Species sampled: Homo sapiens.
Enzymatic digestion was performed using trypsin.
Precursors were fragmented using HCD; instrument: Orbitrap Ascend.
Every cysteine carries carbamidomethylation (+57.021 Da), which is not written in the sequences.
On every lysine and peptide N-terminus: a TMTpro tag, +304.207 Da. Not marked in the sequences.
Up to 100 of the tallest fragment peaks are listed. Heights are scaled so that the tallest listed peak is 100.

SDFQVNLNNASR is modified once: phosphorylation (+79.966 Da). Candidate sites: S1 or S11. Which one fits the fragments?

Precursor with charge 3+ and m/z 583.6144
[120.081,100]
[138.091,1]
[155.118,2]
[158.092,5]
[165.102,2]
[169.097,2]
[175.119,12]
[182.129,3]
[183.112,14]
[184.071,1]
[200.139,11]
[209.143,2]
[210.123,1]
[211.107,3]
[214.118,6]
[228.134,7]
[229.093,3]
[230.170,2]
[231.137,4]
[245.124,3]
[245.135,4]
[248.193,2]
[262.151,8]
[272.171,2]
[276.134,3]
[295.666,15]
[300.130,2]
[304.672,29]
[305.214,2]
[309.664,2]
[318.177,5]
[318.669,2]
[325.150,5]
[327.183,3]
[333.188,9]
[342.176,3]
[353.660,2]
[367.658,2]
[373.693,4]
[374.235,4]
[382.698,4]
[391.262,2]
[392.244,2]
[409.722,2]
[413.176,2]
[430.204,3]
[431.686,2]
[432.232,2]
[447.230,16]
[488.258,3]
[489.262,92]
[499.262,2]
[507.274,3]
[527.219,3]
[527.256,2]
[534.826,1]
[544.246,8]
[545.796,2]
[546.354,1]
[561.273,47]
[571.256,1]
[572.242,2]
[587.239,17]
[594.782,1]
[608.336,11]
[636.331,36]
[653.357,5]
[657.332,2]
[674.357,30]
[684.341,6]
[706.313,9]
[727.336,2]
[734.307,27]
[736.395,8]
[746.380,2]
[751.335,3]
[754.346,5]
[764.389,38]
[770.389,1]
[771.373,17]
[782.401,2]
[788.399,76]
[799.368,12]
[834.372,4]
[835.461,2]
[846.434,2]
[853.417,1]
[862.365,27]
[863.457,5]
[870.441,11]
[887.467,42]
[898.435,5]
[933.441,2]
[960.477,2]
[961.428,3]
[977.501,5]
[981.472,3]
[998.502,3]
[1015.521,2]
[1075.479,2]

Result: site S1, S(ph)DFQVNLNNASR. Looking at y5 at 561.273, y7 at 788.399 and y8 at 887.467, the match is with S1, not with S11.

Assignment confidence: 99%
Peak assignments:
ion	m/z
Imm-F	120.081
y1-NH3	158.092
y1	175.119
int. QV-CO	200.139
int. VN	214.118
int. QV	228.134
int. NN	229.093
y2-NH3	245.124
y2	262.151
int. FQ	276.134
int. NNA	300.130
intact tag	305.214
y3	333.188
int. QVN	342.176
y4-NH3	430.204
y4	447.230
b2-H3PO4	489.262
y9-H2O++	499.262
y5-NH3	544.246
y5	561.273
b2	587.239
b3-H3PO4	636.331
y6-NH3	657.332
y6	674.357
a3	706.313
b3	734.307
b4-H3PO4	764.389
y7-H2O	770.389
y7-NH3	771.373
y7	788.399
a4	834.372
b4	862.365
b5-H3PO4	863.457
y8-NH3	870.441
y8	887.467
a5	933.441
b5	961.428
b6-H3PO4	977.501
y9-NH3	998.502
y9	1015.521
b6	1075.479